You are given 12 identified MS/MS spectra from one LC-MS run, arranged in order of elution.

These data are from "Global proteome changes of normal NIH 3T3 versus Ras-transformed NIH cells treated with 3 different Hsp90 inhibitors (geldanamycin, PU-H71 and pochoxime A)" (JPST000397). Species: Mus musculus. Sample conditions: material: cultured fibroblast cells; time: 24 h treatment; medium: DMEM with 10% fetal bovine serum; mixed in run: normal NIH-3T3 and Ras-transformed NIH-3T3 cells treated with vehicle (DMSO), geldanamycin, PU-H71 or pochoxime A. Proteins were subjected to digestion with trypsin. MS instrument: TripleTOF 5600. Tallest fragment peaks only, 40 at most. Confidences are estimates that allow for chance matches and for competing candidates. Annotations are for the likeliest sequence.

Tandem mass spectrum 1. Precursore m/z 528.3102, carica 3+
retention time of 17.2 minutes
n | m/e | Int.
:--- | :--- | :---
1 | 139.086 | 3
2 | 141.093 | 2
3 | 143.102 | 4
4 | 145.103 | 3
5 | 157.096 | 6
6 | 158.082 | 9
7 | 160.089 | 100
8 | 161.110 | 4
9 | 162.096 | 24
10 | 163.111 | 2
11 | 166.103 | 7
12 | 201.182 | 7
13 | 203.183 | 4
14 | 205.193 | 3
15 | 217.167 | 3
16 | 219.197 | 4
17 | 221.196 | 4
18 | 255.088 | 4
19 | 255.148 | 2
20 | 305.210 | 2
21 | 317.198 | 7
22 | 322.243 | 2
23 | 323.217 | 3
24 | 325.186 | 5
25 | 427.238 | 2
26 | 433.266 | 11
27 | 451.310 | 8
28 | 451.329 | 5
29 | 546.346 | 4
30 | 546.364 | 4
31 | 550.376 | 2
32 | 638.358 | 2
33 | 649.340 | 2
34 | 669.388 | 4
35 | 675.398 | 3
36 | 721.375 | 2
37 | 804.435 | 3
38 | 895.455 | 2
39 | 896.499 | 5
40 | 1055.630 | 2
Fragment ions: 451.31 [y1] | 550.38 [y2] | 433.27 [b1] | 546.36 [b2] | 675.40 [b3] | 804.44 [b4] | 305.21 [cleaved tag]
Shortlist:
- [iTRAQ8plex]-QIEEQTVK[iTRAQ8plex] 90%
Calculated monoisotopic mass: 1581.9187 Da | Precursor error: -6.3 ppm | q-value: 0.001

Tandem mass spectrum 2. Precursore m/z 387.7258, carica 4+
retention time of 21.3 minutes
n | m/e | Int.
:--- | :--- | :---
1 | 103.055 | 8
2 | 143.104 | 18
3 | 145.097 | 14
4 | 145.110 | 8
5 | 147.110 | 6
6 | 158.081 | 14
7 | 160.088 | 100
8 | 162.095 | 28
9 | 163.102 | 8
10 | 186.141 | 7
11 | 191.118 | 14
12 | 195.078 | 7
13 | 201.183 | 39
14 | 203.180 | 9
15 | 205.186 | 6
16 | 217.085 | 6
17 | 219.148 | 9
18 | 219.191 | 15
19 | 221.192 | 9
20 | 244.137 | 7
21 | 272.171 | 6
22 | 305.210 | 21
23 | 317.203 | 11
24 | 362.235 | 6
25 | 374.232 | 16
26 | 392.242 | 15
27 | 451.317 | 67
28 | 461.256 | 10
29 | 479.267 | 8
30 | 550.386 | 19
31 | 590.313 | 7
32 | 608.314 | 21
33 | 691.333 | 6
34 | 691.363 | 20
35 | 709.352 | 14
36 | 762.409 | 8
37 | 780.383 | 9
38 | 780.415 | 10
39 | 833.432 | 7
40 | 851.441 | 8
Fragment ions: 451.32 [y1] | 550.39 [y2] | 392.24 [b1] | 479.27 [b2] | 608.31 [b3] | 780.42 [b5] | 851.44 [b6] | 590.31 [b3-H2O] | 691.36 [b4-H2O] | 833.43 [b6-H2O] | 305.21 [cleaved tag]
Shortlist:
- [iTRAQ8plex]-SSETAAFVK[iTRAQ8plex] 99%
Calculated monoisotopic mass: 1546.8816 Da | Precursor error: -4.9 ppm | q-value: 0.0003

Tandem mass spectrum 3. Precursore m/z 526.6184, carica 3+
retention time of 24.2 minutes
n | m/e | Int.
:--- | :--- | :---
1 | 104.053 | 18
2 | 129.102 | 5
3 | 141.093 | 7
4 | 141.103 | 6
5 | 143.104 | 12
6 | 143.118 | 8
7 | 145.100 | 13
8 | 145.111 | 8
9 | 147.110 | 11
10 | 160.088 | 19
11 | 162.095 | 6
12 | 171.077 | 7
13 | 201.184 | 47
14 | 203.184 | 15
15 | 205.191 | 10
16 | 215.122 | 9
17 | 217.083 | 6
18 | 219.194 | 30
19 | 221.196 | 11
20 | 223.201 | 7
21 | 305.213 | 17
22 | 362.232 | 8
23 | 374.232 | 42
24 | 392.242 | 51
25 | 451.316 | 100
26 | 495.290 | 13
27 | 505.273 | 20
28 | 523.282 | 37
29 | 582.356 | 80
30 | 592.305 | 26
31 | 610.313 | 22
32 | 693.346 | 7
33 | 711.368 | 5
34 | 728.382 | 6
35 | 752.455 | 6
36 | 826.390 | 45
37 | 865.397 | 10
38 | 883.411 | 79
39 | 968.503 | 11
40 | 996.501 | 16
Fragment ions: 451.32 [y1] | 582.36 [y2] | 752.46 [y4] | 392.24 [b1] | 523.28 [b2] | 610.31 [b3] | 711.37 [b4] | 826.39 [b5] | 883.41 [b6] | 996.50 [b7] | 505.27 [b2-H2O] | 592.31 [b3-H2O] | 693.35 [b4-H2O] | 865.40 [b6-H2O] | 495.29 [a2] | 968.50 [a7] | 217.08 [internal TD] | 104.05 [imm(M)] | 305.21 [cleaved tag]
Shortlist:
- [iTRAQ8plex]-SMSTDGLMK[iTRAQ8plex] 99%
Calculated monoisotopic mass: 1576.8414 Da | Precursor error: -5.1 ppm | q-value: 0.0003

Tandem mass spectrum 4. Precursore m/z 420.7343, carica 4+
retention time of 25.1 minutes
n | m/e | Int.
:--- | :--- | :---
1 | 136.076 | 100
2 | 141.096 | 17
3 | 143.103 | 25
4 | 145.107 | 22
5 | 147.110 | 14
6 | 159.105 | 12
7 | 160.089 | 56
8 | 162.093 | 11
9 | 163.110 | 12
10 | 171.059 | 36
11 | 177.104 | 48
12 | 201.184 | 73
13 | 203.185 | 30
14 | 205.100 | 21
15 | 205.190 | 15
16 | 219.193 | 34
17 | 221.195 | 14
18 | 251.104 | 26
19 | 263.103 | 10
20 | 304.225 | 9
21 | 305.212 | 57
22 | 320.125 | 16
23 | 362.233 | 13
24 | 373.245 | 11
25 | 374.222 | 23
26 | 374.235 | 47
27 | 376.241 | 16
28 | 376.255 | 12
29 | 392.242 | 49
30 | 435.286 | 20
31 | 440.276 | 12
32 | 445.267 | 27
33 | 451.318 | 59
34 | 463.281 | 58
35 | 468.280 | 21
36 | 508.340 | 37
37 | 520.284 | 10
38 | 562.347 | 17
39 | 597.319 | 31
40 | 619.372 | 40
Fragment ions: 451.32 [y1] | 508.34 [y2] | 392.24 [b1] | 463.28 [b2] | 562.35 [b3] | 619.37 [b4] | 445.27 [b2-H2O] | 435.29 [a2] | 320.13 [internal GFD] | 136.08 [imm(Y)] | 305.21 [cleaved tag]
Shortlist:
- [iTRAQ8plex]-SAVGFDYQGK[iTRAQ8plex] 99%
Calculated monoisotopic mass: 1678.9140 Da | Precursor error: -3.5 ppm | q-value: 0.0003

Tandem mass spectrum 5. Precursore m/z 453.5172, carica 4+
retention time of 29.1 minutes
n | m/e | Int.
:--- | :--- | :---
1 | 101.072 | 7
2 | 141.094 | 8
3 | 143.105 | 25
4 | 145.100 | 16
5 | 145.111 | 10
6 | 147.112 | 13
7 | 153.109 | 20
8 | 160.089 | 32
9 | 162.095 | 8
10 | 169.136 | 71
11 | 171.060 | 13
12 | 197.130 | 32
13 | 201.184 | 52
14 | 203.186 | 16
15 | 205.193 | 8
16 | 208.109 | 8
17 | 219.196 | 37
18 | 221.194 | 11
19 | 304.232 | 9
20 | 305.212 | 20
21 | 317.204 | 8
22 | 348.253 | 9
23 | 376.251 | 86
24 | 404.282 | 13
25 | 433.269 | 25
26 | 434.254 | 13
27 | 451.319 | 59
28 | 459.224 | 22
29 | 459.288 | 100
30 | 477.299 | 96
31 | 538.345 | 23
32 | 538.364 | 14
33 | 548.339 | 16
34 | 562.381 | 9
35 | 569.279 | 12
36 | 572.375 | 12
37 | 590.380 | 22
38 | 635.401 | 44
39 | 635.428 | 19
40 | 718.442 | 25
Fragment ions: 451.32 [y1] | 635.40 [y3] | 376.25 [b1] | 477.30 [b2] | 590.38 [b3] | 718.44 [b4] | 459.29 [b2-H2O] | 572.38 [b3-H2O] | 348.25 [a1] | 169.14 [internal PV-CO] | 197.13 [internal PV] | 459.22 [internal PVFD] | 101.07 [imm(Q)] | 305.21 [cleaved tag]
Shortlist:
- [iTRAQ8plex]-ATIQPVFDPSK[iTRAQ8plex] 99%
Calculated monoisotopic mass: 1810.0450 Da | Precursor error: -2.9 ppm | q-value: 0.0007

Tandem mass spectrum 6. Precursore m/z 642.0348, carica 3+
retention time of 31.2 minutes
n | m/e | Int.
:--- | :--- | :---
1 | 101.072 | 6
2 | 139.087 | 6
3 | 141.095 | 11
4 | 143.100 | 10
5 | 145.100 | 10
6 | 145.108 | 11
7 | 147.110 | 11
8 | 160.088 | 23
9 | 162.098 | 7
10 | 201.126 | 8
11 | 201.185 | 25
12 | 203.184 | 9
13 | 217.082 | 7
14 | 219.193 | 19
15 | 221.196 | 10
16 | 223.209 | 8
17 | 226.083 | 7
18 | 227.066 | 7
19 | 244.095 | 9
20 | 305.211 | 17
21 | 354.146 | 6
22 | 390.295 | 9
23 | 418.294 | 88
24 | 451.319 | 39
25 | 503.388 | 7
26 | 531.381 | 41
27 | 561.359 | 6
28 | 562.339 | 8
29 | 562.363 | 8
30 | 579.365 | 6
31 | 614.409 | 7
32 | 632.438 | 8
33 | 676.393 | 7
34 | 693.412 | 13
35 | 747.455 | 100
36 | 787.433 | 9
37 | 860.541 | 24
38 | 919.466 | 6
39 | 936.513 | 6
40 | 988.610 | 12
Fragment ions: 451.32 [y1] | 579.37 [y2] | 693.41 [y3] | 936.51 [y5] | 418.29 [b1] | 531.38 [b2] | 632.44 [b3] | 747.46 [b4] | 860.54 [b5] | 988.61 [b6] | 676.39 [y3-NH3] | 919.47 [y5-NH3] | 614.41 [b3-H2O] | 390.30 [a1] | 503.39 [a2] | 217.08 [internal TD] | 244.10 [internal QD] | 101.07 [imm(Q)] | 305.21 [cleaved tag]
Shortlist:
- [iTRAQ8plex]-LITDLQDQNQK[iTRAQ8plex] 99%
Calculated monoisotopic mass: 1923.0887 Da | Precursor error: -3.2 ppm | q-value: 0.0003

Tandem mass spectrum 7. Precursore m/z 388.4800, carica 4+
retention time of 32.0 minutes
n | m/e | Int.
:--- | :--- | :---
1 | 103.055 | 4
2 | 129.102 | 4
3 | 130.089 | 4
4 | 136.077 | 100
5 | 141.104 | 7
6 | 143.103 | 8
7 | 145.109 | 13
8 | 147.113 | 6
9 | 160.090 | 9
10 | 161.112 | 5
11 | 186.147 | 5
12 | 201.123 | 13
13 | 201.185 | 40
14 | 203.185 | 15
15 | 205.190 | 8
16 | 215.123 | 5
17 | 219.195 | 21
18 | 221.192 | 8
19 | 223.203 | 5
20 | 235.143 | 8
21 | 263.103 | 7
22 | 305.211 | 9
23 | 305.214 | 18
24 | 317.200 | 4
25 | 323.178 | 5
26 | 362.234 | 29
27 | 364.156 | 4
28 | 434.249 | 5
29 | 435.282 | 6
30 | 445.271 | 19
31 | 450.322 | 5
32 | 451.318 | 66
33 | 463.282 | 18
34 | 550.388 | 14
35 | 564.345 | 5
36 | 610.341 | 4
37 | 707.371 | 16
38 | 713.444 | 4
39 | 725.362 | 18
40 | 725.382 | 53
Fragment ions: 451.32 [y1] | 550.39 [y2] | 713.44 [y3] | 362.23 [b1] | 463.28 [b2] | 725.38 [b4] | 445.27 [b2-H2O] | 707.37 [b4-H2O] | 435.28 [a2] | 263.10 [internal FD] | 136.08 [imm(Y)] | 305.21 [cleaved tag]
Shortlist:
- [iTRAQ8plex]-GTFDIYVK[iTRAQ8plex] 99%
Calculated monoisotopic mass: 1549.8966 Da | Precursor error: -3.6 ppm | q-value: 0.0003

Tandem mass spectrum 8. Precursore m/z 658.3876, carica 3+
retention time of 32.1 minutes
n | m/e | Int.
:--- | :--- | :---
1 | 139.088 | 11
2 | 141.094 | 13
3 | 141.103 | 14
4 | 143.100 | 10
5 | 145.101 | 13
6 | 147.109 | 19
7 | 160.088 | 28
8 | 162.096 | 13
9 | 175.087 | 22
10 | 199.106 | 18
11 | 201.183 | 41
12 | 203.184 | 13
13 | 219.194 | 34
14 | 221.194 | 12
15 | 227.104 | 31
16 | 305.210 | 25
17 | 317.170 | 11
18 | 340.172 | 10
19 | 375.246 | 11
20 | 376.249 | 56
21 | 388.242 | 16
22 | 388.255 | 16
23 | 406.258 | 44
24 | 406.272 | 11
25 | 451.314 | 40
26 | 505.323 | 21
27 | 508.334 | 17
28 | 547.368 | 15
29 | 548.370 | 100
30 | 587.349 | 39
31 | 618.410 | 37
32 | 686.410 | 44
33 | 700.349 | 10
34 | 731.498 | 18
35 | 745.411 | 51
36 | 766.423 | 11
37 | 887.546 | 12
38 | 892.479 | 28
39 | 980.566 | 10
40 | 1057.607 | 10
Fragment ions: 451.31 [y1] | 548.37 [y2] | 887.55 [y5] | 376.25 [b1] | 587.35 [b3] | 686.41 [b4] | 305.21 [cleaved tag]
Shortlist:
- [iTRAQ8plex]-APNVLASEPEIPK[iTRAQ8plex] 99%
Calculated monoisotopic mass: 1972.1455 Da | Precursor error: -2.3 ppm | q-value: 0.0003

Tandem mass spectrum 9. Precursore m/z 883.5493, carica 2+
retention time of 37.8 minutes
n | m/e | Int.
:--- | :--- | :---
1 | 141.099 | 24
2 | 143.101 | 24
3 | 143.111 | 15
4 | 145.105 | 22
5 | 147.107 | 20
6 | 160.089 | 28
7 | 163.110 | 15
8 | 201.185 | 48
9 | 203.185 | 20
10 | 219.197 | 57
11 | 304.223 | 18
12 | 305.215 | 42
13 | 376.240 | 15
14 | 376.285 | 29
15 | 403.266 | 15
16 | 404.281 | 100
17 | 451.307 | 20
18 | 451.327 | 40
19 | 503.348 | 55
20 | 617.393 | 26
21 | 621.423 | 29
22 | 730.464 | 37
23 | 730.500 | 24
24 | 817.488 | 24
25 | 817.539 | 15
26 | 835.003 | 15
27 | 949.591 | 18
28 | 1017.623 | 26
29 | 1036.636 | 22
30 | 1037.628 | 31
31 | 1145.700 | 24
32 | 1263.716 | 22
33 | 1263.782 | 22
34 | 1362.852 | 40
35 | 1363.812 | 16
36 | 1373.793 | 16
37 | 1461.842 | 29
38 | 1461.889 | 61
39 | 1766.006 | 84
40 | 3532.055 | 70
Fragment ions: 451.33 [y1] | 621.42 [y3] | 949.59 [y6] | 1036.64 [y7] | 1263.78 [y9] | 1362.85 [y10] | 404.28 [b1] | 503.35 [b2] | 617.39 [b3] | 730.46 [b4] | 1017.62 [b7] | 1145.70 [b8] | 376.29 [a1] | 305.22 [cleaved tag]
Shortlist:
- [iTRAQ8plex]-VVNISSLQGLK[iTRAQ8plex] 99%
Calculated monoisotopic mass: 1765.0923 Da | Precursor error: -4.7 ppm | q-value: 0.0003

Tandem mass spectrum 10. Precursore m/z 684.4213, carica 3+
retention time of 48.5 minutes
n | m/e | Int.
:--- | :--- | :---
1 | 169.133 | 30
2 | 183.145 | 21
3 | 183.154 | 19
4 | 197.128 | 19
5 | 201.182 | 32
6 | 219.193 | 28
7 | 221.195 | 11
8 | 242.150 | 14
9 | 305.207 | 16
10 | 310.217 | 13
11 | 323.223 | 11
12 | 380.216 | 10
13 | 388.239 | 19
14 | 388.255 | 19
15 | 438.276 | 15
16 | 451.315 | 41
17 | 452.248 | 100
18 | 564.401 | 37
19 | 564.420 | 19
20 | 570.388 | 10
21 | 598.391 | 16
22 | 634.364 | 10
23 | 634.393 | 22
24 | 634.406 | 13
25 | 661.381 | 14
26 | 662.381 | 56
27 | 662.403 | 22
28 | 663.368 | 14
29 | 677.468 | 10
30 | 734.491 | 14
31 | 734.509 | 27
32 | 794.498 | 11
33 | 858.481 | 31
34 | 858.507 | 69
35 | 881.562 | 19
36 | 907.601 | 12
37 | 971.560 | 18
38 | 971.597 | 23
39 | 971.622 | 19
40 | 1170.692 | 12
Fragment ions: 451.32 [y1] | 564.40 [y2] | 734.51 [y4] | 881.56 [y5] | 452.25 [b1] | 662.38 [b3] | 858.51 [b5] | 971.60 [b6] | 1170.69 [b8] | 634.39 [a3] | 169.13 [internal PV-CO] | 197.13 [internal PV] | 242.15 [internal IQ]
Shortlist:
- [iTRAQ8plex]-M[Oxidation]PIPVIQAFGILK[iTRAQ8plex] 99%
Calculated monoisotopic mass: 2050.2474 Da | Precursor error: -2.6 ppm | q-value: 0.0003

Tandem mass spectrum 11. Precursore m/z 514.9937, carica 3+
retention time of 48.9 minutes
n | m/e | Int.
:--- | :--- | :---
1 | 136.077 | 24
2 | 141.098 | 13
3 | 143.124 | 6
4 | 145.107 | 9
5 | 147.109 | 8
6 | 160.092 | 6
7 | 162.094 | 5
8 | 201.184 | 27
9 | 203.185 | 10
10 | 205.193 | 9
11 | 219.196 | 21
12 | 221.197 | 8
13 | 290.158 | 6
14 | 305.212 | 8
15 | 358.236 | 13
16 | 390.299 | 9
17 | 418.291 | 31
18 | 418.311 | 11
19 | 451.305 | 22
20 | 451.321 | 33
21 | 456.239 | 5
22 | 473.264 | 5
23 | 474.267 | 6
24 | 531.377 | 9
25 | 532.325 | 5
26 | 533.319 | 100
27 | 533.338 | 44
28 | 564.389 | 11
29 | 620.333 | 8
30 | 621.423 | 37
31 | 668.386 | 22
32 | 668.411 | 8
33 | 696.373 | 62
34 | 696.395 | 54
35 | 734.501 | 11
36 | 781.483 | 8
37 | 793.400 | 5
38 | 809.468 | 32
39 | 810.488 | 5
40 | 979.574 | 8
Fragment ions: 451.32 [y1] | 621.42 [y3] | 734.50 [y4] | 418.29 [b1] | 533.32 [b2] | 696.40 [b3] | 809.47 [b4] | 979.57 [b6] | 390.30 [a1] | 668.39 [a3] | 136.08 [imm(Y)] | 305.21 [cleaved tag]
Shortlist:
- [iTRAQ8plex]-LDYILGLK[iTRAQ8plex] 99%
Calculated monoisotopic mass: 1541.9642 Da | Precursor error: -3.2 ppm | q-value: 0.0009

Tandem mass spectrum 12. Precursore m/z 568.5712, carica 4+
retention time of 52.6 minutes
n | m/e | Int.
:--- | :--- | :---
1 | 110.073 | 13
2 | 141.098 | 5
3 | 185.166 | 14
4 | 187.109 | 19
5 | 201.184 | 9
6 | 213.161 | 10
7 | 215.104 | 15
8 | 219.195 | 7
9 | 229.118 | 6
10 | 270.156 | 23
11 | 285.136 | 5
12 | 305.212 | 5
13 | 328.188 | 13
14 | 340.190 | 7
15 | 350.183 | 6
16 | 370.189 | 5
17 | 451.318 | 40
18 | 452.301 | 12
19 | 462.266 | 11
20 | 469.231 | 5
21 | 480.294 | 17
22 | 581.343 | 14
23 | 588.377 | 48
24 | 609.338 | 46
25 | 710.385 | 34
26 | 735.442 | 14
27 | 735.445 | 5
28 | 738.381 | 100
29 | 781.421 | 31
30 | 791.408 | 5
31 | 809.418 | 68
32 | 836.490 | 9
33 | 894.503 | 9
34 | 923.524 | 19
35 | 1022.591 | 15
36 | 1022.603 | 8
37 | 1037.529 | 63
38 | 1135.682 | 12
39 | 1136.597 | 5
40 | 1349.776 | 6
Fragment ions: 451.32 [y1] | 588.38 [y2] | 735.45 [y3] | 836.49 [y4] | 923.52 [y5] | 462.27 [y5(2+)] | 1022.59 [y6] | 1135.68 [y7] | 1349.78 [y9] | 270.16 [b2] | 480.29 [b4] | 609.34 [b5] | 738.38 [b6] | 809.42 [b7] | 1037.53 [b9] | 1136.60 [b10] | 350.18 [b3-NH3] | 791.41 [b7-H2O] | 452.30 [a4] | 581.34 [a5] | 710.39 [a6] | 781.42 [a7] | 185.17 [internal VI-CO] | 187.11 [internal VS] | 213.16 [internal VI] | 215.10 [internal DV] | 229.12 [internal LD] | 285.14 [internal FH] | 328.19 [internal LDV] | 469.23 [internal PLEE] | 110.07 [imm(H)] | 305.21 [cleaved tag]
Shortlist:
- [Acetyl]-ARPLEEALDVIVSTFHK[iTRAQ8plex] 99%
Calculated monoisotopic mass: 2270.2577 Da | Precursor error: -0.9 ppm | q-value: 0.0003